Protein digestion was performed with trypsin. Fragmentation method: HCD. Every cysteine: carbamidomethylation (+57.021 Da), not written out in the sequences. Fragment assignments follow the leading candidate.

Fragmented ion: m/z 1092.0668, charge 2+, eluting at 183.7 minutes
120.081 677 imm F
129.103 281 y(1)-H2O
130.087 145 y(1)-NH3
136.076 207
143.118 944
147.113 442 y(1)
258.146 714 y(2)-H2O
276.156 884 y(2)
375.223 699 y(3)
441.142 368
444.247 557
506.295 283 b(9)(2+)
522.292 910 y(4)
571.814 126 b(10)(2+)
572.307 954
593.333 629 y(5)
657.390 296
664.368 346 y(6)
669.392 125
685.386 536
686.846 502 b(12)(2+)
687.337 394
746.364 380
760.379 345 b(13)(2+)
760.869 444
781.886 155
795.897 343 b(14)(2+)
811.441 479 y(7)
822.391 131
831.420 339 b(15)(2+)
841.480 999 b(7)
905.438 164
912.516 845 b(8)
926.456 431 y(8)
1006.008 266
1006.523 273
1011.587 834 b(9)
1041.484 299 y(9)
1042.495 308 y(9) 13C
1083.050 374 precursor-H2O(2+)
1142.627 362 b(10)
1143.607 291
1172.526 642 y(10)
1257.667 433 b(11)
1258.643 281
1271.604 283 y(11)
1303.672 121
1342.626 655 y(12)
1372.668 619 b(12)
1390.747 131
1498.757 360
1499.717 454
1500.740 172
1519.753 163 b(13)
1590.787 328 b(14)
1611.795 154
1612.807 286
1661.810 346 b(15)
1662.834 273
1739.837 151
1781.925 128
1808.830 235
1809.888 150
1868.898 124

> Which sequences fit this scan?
{"[Acetyl]-ATKEQLKAVMDDFAAFVEK": "high, 85%"}

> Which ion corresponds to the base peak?
The peak at m/z 841.480 belongs to b(7), i.e. the first 7 residues (ATKEQLK), charge 1+.

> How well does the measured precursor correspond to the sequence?
Computed m/z 1092.0563, giving +9.6 ppm error.